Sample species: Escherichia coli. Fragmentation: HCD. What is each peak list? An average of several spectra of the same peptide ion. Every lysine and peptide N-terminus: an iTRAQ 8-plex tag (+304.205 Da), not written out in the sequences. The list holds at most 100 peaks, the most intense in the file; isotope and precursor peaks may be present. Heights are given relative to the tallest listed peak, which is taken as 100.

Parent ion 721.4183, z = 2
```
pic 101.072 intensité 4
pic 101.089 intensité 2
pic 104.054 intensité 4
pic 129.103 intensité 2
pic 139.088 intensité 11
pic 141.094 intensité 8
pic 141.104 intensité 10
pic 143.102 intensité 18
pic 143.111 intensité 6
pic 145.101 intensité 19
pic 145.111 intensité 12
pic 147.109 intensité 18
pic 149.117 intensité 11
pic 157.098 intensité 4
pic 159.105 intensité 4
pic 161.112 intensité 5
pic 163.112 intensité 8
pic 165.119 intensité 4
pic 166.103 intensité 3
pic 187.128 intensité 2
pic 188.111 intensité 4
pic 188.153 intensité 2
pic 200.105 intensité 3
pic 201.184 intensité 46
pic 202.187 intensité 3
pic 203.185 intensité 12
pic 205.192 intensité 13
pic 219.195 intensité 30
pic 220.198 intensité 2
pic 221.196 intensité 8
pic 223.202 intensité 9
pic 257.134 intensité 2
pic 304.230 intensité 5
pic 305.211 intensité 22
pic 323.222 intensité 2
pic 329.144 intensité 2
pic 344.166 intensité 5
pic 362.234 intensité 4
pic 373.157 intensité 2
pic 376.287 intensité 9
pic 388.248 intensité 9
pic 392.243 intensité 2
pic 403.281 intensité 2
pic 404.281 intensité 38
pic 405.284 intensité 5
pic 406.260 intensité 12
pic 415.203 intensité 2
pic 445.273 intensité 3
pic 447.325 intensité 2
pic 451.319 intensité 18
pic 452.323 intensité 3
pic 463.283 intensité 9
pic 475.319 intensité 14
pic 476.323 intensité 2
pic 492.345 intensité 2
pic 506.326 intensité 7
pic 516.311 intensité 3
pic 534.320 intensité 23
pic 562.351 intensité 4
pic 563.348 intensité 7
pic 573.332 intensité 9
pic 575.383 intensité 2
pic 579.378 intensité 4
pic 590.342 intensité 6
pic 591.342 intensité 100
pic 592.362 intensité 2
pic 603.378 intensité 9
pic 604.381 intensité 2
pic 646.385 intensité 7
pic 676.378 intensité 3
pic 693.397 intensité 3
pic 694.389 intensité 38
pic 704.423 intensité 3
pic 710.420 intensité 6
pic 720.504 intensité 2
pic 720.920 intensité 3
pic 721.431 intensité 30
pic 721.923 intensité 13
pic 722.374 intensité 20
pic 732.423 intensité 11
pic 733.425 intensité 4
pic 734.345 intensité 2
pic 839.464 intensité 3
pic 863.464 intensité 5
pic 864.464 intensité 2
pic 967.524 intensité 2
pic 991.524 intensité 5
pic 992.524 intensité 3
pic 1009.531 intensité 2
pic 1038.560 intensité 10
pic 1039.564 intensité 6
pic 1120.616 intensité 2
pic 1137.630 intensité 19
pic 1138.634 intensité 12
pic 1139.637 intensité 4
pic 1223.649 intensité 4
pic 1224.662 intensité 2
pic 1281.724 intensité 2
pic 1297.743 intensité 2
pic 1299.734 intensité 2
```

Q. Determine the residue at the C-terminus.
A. That is lysine (K).

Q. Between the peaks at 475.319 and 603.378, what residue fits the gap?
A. gap=128.059; residue=glutamine (Q); residue mass=128.059

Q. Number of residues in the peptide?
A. The peptide has 7 residues.

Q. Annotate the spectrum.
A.
m/z 451.319: y1 +K
m/z 579.378: y2 +Q
m/z 710.420: y3 +M
m/z 839.464: y4 +E
m/z 967.524: y5 +Q
m/z 1038.560: y6 +A
m/z 404.281: b1 +V
m/z 475.319: b2 +A
m/z 603.378: b3 +Q
m/z 732.423: b4 +E
m/z 863.464: b5 +M
m/z 991.524: b6 +Q
m/z 562.351: y2-NH3
m/z 693.397: y3-NH3
m/z 376.287: a1
m/z 447.325: a2
m/z 575.383: a3
m/z 704.423: a4
m/z 721.431: prec^2
m/z 101.072: immonium Q
m/z 104.054: immonium M
m/z 305.211: whole tag
m/z 405.284: b1+i
m/z 452.323: y1+i
m/z 476.323: b2+i
m/z 604.381: b3+i
m/z 721.923: prec^2+i
m/z 733.425: b4+i
m/z 864.464: b5+i
m/z 992.524: b6+i
m/z 1039.564: y6+i

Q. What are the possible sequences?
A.
#1 VAQEMQK | 0.99

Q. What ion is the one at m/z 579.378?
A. The ion y2 accounts for m/z 579.378: the last 2 residues (QK), charge 1+.

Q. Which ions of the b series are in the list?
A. b1, b2, b3, b4, b5 and b6.

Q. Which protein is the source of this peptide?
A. Glyoxylate carboligase (gcl, P0AEP7), residues 332 to 338; the same sequence is also encoded elsewhere (other genes: 1).

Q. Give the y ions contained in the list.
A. y1, y2, y3, y4, y5 and y6.